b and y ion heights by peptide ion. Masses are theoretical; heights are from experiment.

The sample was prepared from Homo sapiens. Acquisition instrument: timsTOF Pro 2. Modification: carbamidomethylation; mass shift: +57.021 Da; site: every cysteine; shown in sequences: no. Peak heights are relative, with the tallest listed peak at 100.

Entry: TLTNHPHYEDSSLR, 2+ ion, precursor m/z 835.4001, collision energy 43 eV
664.341; 100 b(6)
567.289; 93 b(5)
1093.506; 93 b(9)
1240.571; 85 y(10)
462.267; 83 y(4)
1103.512; 55 y(9)
577.294; 52 y(5)
801.400; 49 b(7)
706.337; 22 y(6)
964.464; 11 b(8)
1006.459; 9 y(8)

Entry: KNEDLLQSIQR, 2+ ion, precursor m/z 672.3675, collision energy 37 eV
631.352; 100 y(5)
503.294; 90 y(4)
744.436; 87 y(6)
1041.557; 65 b(9)
416.262; 58 y(3)
713.383; 55 b(6)
600.299; 51 b(5)
1101.590; 50 y(9)
487.215; 50 b(4)
972.547; 50 y(8)
1215.633; 49 y(10)
372.188; 48 b(3)
841.441; 36 b(7)
857.520; 36 y(7)

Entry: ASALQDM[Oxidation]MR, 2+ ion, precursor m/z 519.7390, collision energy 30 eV
696.280; 100 y(5)
967.434; 68 y(8)
809.364; 64 y(6)
343.198; 52 b(4)
880.402; 51 y(7)
568.222; 50 y(4)
453.195; 39 y(3)

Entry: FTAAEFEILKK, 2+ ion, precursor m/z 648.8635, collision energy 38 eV
1048.604; 100 y(9)
520.240; 91 b(5)
388.292; 76 y(3)
630.419; 60 y(5)
249.123; 59 b(2)
1149.651; 59 y(10)
275.208; 57 y(2)
906.529; 54 y(7)
501.376; 43 y(4)
777.487; 37 y(6)
977.567; 20 y(8)

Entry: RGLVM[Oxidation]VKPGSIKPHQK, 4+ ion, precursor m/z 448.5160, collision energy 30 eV
496.288; 100 y(9) 2+
683.387; 98 y(12) 2+
327.214; 87 b(3)
287.163; 80 b(5) 2+
400.744; 76 b(7) 2+
577.839; 76 b(11) 2+
637.378; 66 y(5)
426.282; 65 b(4)
412.230; 58 y(3)
609.870; 54 y(11) 2+
573.318; 52 b(5)
690.413; 49 b(13) 2+
750.462; 48 y(6)
1041.587; 45 b(10)
477.781; 42 b(9) 2+
560.335; 41 y(10) 2+
800.481; 41 b(7)
894.516; 39 y(8)
509.283; 38 y(4)
991.568; 36 y(9)
672.386; 35 b(6)
837.494; 9 y(7)

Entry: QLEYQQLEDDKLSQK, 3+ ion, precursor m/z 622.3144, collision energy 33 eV
602.314; 100 y(10) 2+
962.479; 89 y(8)
603.382; 77 y(5)
534.256; 76 b(4)
833.436; 73 y(7)
242.150; 66 b(2)
417.222; 64 y(7) 2+
1203.622; 64 y(10)
666.344; 63 y(11) 2+
475.287; 62 y(4)
275.171; 60 y(2)
1262.554; 57 b(10)
747.875; 54 y(12) 2+
359.708; 53 y(6) 2+
362.203; 53 y(3)
812.397; 50 y(13) 2+
538.285; 48 y(9) 2+
1075.563; 44 y(9)
302.195; 42 y(5) 2+
790.373; 42 b(6)
371.193; 42 b(3)
662.314; 42 b(5)
903.457; 38 b(7)
868.939; 30 y(14) 2+
718.409; 25 y(6)

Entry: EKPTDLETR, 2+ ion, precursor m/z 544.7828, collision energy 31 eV
831.421; 100 y(7)
734.368; 61 y(6)
633.320; 41 y(5)
518.293; 34 y(4)
813.399; 34 b(7)
405.209; 29 y(3)

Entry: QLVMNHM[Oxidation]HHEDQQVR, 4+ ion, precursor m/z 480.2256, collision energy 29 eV
530.305; 100 y(4)
274.187; 66 y(2)
774.374; 61 y(6)
911.433; 59 y(7)
645.331; 57 y(5)
524.750; 56 y(8) 2+
666.797; 56 y(10) 2+
789.338; 54 y(12) 2+
456.220; 48 y(7) 2+
598.267; 42 y(9) 2+
723.818; 41 y(11) 2+
341.218; 39 b(3)
472.259; 35 b(4)
242.150; 30 b(2)
1048.492; 29 y(8)
838.873; 28 y(13) 2+
402.246; 26 y(3)
870.396; 14 b(7)
895.415; 5 y(14) 2+

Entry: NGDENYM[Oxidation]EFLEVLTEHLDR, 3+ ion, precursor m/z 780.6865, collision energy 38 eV
824.406; 100 y(13) 2+
1027.480; 96 y(16) 2+
1224.658; 65 y(10)
686.367; 57 y(11) 2+
1111.574; 45 y(9)
669.331; 44 y(5)
540.289; 41 y(4)
982.532; 31 y(8)
770.379; 19 y(6)

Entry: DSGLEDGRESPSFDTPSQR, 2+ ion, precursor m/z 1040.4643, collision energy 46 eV
588.310; 100 y(5)
1046.438; 94 b(10)
959.406; 78 b(9)
1121.522; 77 y(10)
1492.619; 15 b(14)

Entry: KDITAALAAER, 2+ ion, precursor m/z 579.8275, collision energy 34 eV
802.442; 100 y(8)
701.394; 81 y(7)
915.526; 49 y(9)
1030.553; 42 y(10)
446.236; 42 y(4)
458.261; 25 b(4)
600.335; 24 b(6)
630.357; 22 y(6)
713.419; 18 b(7)
244.129; 18 b(2)
559.320; 17 y(5)
357.213; 17 b(3)
375.199; 17 y(3)
984.536; 15 b(10)
304.162; 15 y(2)
855.493; 13 b(9)
529.298; 12 b(5)
784.456; 11 b(8)